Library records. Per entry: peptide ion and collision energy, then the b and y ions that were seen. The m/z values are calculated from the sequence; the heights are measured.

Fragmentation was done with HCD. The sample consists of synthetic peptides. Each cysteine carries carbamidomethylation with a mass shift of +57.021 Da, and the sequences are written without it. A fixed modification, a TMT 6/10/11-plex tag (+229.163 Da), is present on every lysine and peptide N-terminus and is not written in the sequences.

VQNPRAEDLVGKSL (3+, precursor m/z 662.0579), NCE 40
570.30 = 999 (b8++),
571.34 = 559 (b3),
633.41 = 480 (y4),
457.30 = 320 (b2),
329.24 = 300 (b1),
845.57 = 300 (y6),
732.48 = 260 (y5),
412.75 = 170 (b5++),
512.79 = 130 (b7++),
1139.60 = 90 (b8),
576.39 = 80 (y3),
626.85 = 80 (b9++),
707.42 = 70 (y11++),
960.59 = 70 (y7),
1160.67 = 60 (y9),
676.38 = 50 (b10++),
828.47 = 50 (y13++),
219.13 = 30 (y2),
704.89 = 30 (b11++),
1089.64 = 30 (y8),
132.10 = 20 (y1),
448.27 = 20 (b6++),
668.39 = 20 (b4),
764.44 = 20 (y12++),
1252.68 = 20 (b9),
1351.75 = 20 (b10),
366.74 = 10 (y5++),
1024.57 = 10 (b7),
1408.77 = 10 (b11)

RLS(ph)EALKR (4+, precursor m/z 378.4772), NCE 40
175.12 = 999 (y1),
358.75 = 939 (y4++),
193.64 = 719 (b1++),
423.27 = 250 (y5++),
323.23 = 200 (y3++),
386.27 = 190 (b1),
266.69 = 100 (y2++),
250.18 = 90 (b2++),
398.20 = 40 (b4++),
433.72 = 40 (b5++),
499.36 = 40 (b2),
333.68 = 30 (b3++)

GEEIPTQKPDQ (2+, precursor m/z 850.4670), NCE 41
545.28 = 999 (b3),
658.36 = 400 (b4),
416.23 = 270 (b2),
1042.57 = 120 (y7),
716.41 = 90 (y4),
287.19 = 80 (b1),
671.39 = 70 (b8++),
777.43 = 60 (b10++),
984.52 = 60 (b7),
359.16 = 50 (y3),
856.46 = 50 (b6),
755.41 = 40 (b5),
262.10 = 30 (y2),
844.47 = 30 (y5),
147.08 = 20 (y1),
945.52 = 20 (y6),
1155.66 = 20 (y8)

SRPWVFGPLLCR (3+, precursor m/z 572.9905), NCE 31
635.37 = 999 (b9++),
691.91 = 829 (b10++),
862.46 = 799 (y7),
715.39 = 709 (y6),
175.12 = 629 (y1),
530.30 = 450 (b7++),
658.37 = 440 (y5),
237.16 = 310 (b2++),
771.93 = 300 (b11++),
329.69 = 270 (y5++),
578.83 = 240 (b8++),
501.79 = 220 (b6++),
428.26 = 210 (b5++),
961.53 = 190 (y8),
561.32 = 140 (y4),
1244.66 = 140 (y10),
448.23 = 130 (y3),
473.30 = 130 (b2),
358.20 = 90 (y6++),
378.72 = 80 (b4++),
431.73 = 80 (y7++),
335.15 = 70 (y2),
855.50 = 50 (b5),
1002.57 = 50 (b6),
1059.59 = 50 (b7),
1269.73 = 40 (b9),
317.20 = 30 (b1),
622.83 = 30 (y10++),
756.44 = 30 (b4)